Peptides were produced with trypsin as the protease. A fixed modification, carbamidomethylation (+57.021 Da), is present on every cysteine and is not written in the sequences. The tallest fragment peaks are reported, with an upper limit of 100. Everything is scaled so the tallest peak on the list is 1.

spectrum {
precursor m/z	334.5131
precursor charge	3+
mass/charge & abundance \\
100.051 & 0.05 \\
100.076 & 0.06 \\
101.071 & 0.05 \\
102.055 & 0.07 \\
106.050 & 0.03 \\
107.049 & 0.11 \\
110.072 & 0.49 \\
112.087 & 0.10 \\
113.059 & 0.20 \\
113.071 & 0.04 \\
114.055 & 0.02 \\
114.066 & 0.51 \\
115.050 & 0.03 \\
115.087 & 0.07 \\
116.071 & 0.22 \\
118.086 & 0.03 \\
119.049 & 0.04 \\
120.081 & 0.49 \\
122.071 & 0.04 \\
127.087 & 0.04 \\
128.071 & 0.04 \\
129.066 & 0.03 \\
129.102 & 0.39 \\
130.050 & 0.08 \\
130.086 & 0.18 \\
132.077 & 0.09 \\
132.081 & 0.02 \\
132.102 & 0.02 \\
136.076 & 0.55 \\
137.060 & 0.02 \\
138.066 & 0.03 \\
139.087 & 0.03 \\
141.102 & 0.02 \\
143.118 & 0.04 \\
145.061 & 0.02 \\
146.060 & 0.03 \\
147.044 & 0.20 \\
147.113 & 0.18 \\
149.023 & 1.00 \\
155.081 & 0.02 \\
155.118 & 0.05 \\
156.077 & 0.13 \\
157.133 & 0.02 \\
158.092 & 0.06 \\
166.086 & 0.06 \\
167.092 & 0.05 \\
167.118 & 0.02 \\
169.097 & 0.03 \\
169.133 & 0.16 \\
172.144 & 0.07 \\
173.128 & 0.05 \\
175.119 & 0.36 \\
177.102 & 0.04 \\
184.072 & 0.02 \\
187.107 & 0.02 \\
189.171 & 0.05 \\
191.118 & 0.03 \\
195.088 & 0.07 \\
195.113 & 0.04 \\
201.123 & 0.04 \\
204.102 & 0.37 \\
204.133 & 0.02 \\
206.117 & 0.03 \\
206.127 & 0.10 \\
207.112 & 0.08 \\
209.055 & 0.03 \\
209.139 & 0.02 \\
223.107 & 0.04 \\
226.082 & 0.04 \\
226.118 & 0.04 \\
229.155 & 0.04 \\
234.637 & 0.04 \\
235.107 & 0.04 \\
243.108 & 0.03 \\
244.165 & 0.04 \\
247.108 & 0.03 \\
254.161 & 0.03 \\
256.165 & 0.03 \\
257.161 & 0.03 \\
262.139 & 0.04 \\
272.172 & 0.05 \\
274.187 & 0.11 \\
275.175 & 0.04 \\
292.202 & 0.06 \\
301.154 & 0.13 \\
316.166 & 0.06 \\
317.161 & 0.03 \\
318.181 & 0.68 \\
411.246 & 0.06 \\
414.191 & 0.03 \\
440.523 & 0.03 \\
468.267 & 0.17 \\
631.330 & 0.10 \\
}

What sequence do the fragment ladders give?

For the precursor at m/z 334.5131 in charge state 3+, the neutral mass is 1000.517 Da.

The y series goes from the C-terminus, and its starting value is water plus a proton (19.018):
y1 175.119: +156.101 = R
y2 274.187: +99.068 = V
y3 411.246: +137.059 = H
y4 468.267: +57.021 = G
y5 631.330: +163.063 = Y
Remainder from the last y ion to MH+: 370.19 = a gap (residues unknown)

So far the sequence reads <gap 370.19>YGHVR, with masses in place of the unread parts.

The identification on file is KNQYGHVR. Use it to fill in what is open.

370.19 = KNQ (calculated 370.196)
Total: 1000.520 Da calculated, 1000.517 Da from the precursor.

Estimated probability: 0.98
Marked peaks:
* 175.119 = y1
* 274.187 = y2
* 411.246 = y3
* 206.127 = y3++
* 468.267 = y4
* 234.637 = y4++
* 631.330 = y5
* 316.166 = y5++
* 158.092 = y1-NH3
* 257.161 = y2-NH3
* 226.118 = b2-NH3
* 113.071 = b2-H2O++
* 177.102 = b3-H2O++
* 101.071 = imm(Q)
* 110.072 = imm(H)
* 112.087 = imm(R-NH3)
* 136.076 = imm(Y)